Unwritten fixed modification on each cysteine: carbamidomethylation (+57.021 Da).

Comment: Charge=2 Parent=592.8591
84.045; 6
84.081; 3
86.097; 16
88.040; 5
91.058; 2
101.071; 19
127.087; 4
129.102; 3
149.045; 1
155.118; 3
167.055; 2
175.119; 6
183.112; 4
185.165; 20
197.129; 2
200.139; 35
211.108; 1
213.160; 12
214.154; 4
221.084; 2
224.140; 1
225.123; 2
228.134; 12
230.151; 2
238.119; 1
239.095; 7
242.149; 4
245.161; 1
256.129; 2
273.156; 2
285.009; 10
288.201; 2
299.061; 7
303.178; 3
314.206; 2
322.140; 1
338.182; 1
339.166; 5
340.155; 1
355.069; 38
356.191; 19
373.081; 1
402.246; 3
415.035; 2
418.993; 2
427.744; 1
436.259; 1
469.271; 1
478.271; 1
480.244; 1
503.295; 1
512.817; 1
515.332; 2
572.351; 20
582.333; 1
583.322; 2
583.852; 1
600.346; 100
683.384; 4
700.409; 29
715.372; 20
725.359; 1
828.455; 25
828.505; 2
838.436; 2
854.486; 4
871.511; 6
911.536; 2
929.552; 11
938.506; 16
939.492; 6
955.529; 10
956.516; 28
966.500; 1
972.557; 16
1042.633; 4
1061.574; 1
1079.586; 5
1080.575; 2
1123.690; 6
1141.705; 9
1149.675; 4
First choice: VLTK(carb)QGLNIR (confidence 0.90)
Mods: carbamylation on K4
Elemental formula: C51H93N17O15
Calculated monoisotopic mass: 1183.7037 Da
Mass error: -0.0 ppm
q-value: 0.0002
Assignments:
ion	m/z
y1	175.119
y2	288.201
y3	402.246
y4	515.332
y5	572.351
y6	700.409
y7	871.511
y7++	436.259
y8	972.557
b2	213.160
b3	314.206
y6-NH3	683.384
y7-NH3	854.486
y7-NH3++	427.744
y8-NH3	955.529
y8-NH3++	478.271
a2	185.165
precursor-H2O++	583.852
immonium Q-NH3	84.045
immonium L/I	86.097
immonium Q	101.071

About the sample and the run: The sample derives from Pseudomonas aeruginosa BWHPSA046. Experimental condition: strain: PAO1; material: total cell lysate; extract: streptavidin enrichment of desthiobiotin-clicked proteins. The protease here was trypsin. Measured on Q Exactive Plus. Processing: isotope clusters collapsed and converted to charge 1; other peaks left as measured.